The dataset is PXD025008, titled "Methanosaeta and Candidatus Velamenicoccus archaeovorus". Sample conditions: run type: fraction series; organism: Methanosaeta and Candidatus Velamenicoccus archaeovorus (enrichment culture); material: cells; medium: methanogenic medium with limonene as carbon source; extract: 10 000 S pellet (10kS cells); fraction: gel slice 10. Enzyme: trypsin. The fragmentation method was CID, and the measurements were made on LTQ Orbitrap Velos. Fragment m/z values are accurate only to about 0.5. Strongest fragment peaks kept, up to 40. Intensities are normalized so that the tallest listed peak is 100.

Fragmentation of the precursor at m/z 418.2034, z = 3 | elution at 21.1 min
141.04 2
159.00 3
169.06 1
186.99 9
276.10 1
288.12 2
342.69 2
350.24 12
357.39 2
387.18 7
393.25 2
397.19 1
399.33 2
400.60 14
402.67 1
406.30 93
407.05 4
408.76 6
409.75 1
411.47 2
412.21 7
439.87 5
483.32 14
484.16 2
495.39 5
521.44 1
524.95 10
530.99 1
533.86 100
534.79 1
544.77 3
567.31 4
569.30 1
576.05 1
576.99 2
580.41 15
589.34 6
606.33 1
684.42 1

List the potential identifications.
GETSGHYQFVK - 99%

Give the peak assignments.
393.25	y3 +FVK
342.69	y5^2 +YQ
411.47	y6^2 +H
439.87	y7^2 +G
483.32	y8^2 +S
533.86	y9^2 +T
186.99	b2 +GE
524.95	y9-18^2
350.24	y9-18^3
589.34	y10-18^2
495.39	b9-18^2
544.77	b10-18^2
159.00	a2

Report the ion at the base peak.
Assignment for m/z 533.86: y9^2, i.e. the last 9 residues (TSGHYQFVK), charge 2+.

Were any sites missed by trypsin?
None were missed.

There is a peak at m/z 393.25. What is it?
The identity of the m/z 393.25 peak is y3: the last 3 residues (FVK), charge 1+.

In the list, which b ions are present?
b2.